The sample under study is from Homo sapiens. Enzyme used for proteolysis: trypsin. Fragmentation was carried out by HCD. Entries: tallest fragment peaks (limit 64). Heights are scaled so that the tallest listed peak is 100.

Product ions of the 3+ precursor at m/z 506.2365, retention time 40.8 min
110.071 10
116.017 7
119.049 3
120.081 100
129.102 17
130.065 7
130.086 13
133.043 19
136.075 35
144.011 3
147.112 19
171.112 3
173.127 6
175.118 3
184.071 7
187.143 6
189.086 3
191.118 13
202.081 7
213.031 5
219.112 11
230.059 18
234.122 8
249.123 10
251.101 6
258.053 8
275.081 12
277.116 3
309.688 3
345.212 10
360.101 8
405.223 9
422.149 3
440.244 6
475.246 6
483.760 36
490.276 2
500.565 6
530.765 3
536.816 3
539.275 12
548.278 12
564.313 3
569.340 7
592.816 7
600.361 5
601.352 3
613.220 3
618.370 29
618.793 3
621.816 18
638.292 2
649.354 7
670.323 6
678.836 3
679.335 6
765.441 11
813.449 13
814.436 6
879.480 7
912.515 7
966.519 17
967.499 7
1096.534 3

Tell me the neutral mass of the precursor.
Multiplying (m/z − 1.00728) by 3 gives a neutral mass of 1515.688 Da.

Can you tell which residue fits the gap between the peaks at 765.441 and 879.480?
The difference is 114.039, which corresponds to asparagine (N), residue mass 114.043.

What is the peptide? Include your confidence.
C(+57.02)NFESNFPR(+14.02)GFK, probability 0.99

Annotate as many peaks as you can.
120.081 Imm-F, 129.102 y1-H2O, 130.086 y1-NH3, 133.043 a1, 147.112 y1, 184.071 internal SN-H2O, 202.081 internal SN, 249.123 internal FE-CO, 258.053 b2-NH3, 275.081 b2, 277.116 internal FE, 309.688 y5^2, 422.149 b3, 440.244 y7^2, 475.246 y8-NH3^2, 483.760 y8^2, 500.565 precursor-NH3^3, 539.275 y9-H2O^2, 548.278 y9^2, 601.352 y5-NH3, 618.370 y5, 621.816 y10^2, 670.323 y11-NH3^2, 678.836 y11^2, 765.441 y6, 879.480 y7, 966.519 y8

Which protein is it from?
Chromosome alignment-maintaining phosphoprotein 1 (CHAMP1, Q96JM3), residues 770 to 781.

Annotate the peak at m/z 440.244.
The identity of the m/z 440.244 peak is y7^2: the last 7 residues (NFPRGFK), charge 2+.